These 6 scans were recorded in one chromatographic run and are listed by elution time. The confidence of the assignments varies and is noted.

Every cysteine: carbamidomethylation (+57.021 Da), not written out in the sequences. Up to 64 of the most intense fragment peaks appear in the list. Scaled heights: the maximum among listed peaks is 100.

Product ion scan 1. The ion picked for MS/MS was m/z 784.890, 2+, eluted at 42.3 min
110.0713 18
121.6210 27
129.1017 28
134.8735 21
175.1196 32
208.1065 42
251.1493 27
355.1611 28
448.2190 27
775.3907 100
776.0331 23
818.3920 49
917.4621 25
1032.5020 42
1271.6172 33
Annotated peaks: 175.1196 = y1 | 208.1065 = b2-H2O | 355.1611 = int. PAAD | 448.2190 = b5-NH3 | 775.3907 = precursor-H2O++ | 818.3920 = y7 | 917.4621 = y8 | 1032.5020 = y9 | 1271.6172 = y12
Top hit: QPAPAADVAESLQDR picked at isotope +1
Posterior probability: 90%

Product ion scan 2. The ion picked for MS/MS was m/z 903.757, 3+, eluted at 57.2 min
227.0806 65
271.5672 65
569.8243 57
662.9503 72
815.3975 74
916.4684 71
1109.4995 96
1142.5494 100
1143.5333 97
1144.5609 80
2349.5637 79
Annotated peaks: 815.3975 = b7 | 916.4684 = y8-CH4SO | 1109.4995 = y9 | 1142.5494 = b10
Top hit: LFCISGHVNNPCTVEEEM[Oxidation]SISLR picked at isotope +1
Posterior probability: 60%

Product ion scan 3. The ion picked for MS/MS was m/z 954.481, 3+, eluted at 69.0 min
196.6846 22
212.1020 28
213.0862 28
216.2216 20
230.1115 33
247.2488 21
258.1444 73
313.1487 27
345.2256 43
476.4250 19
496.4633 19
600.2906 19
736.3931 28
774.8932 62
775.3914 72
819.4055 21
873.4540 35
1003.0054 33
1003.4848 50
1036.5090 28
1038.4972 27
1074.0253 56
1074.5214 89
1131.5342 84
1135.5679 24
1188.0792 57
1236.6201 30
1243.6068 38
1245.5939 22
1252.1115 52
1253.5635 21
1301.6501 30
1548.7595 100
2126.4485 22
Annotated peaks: 258.1444 = b3 | 345.2256 = y3 | 1003.0054 = y16++ | 1038.4972 = y17++ | 1074.0253 = y18++ | 1074.5214 = y18++ M+1 | 1131.5342 = y19++ | 1188.0792 = y20++ | 1243.6068 = y21-NH3++ | 1252.1115 = y21++ | 1301.6501 = y22++
Top hit: SAVVQIDAAPFRQWYEAHYGQPIGR picked at isotope +2
Posterior probability: 90%

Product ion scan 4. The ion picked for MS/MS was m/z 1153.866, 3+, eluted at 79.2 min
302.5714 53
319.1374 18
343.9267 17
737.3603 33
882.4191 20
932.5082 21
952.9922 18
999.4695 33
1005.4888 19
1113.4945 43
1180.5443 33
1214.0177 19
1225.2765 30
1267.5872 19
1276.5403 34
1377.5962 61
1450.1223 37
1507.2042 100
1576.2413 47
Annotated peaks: 319.1374 = b3 | 737.3603 = y7 | 999.4695 = y9 | 1113.4945 = y10 | 1180.5443 = y21++ | 1276.5403 = y11 | 1377.5962 = y12 | 1450.1223 = y25++
Top hit: GNFQLFNYDSRQPDTANLTYNFDMVSTSGR picked at isotope +1
Posterior probability: 90%

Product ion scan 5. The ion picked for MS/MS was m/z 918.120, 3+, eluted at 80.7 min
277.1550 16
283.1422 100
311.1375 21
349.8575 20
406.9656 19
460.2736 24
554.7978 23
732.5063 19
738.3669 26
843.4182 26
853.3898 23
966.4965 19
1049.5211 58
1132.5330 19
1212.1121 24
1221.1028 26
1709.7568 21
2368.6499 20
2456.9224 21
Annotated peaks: 283.1422 = a2 | 311.1375 = b2 | 460.2736 = y4 | 738.3669 = y6 | 853.3898 = y7 | 1049.5211 = y18++ | 1212.1121 = y21-H2O++ | 1221.1028 = y21++
Top hit: YFETLPYRLDESTGLIDYDALEK picked at isotope +1
Posterior probability: 90%

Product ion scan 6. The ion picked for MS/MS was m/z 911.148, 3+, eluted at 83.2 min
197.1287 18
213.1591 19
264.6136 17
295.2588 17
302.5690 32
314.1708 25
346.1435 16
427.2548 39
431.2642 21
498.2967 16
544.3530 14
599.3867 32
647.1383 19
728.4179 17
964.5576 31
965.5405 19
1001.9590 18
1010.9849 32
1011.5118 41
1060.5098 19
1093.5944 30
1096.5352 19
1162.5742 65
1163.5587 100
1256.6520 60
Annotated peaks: 314.1708 = b3 | 427.2548 = b4 | 599.3867 = y5 | 728.4179 = y6 | 964.5576 = y8 | 1010.9849 = y17++ | 1093.5944 = y9 | 1162.5742 = b21-H2O++ | 1256.6520 = y10
Top hit: AIELLAVSAYDNTIYEHVEPLLTR picked at isotope +1
Posterior probability: 65%
Also possible: AIELLAVSAYDN[Deamidated]TIYEHVEPLLTR [25%]
Deamidation and a 13C precursor both add about 1 Da.

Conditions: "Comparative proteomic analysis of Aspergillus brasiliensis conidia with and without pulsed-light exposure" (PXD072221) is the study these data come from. The sample was sourced from Aspergillus brasiliensis CBS 101740. The proteins had been digested by trypsin. The measurements were made on Q Exactive HF.